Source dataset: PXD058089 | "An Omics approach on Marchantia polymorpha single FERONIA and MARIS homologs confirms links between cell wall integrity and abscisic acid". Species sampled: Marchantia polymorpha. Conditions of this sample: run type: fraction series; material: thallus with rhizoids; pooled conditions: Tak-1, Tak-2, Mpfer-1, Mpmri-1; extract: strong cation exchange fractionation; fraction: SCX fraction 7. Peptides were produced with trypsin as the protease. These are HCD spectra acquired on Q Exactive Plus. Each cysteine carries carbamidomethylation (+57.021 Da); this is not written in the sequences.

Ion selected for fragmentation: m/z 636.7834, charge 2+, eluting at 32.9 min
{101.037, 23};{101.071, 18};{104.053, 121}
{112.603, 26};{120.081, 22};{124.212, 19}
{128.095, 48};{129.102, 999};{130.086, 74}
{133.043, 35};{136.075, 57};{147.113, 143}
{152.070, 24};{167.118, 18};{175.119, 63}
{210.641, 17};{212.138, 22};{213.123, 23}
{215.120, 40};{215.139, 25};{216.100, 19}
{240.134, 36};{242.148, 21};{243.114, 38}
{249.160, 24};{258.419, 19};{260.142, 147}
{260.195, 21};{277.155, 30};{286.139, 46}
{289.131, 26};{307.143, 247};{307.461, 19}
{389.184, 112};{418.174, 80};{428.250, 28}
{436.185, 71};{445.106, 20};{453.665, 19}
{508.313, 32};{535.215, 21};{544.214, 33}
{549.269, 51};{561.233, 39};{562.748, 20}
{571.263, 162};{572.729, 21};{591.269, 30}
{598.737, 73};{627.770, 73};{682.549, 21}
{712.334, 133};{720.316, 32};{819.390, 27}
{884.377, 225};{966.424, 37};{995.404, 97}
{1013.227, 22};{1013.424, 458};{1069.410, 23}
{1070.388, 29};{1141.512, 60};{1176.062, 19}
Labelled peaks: y1 +K at 147.113, y2 +C at 307.143, y3 +E at 436.185, y4 +L at 549.269, y5 +Y at 712.334, y7 +GD at 884.377, y8 +E at 1013.424, y9 +K at 1141.512, y9^2 at 571.263, b2 +MK at 260.142, b3 +E at 389.184, b5 +GD at 561.233, b8 +YLE at 966.424, y1-H2O at 129.102, y1-NH3 at 130.086, y2-H2O at 289.131, y3-H2O at 418.174, y8-H2O at 995.404, y9-NH3^2 at 562.748, b2-NH3 at 243.114, internal YL-CO at 249.160, internal YL at 277.155, imm M at 104.053, imm C(cam) at 133.043, imm Y at 136.075
Possible peptides:
* MKEGDYLECK (99%)
Theoretical neutral mass: 1271.5526 Da
Mass error: -0.3 ppm
Protein match: NADH-cytochrome b5 reductase (AXG93_3017s1070, A0A176WGT6)
Residues: 205-214
Taxon: Marchantia polymorpha
Measured neutral mass: 1271.552 Da
Order not shown by the fragments: G4-D5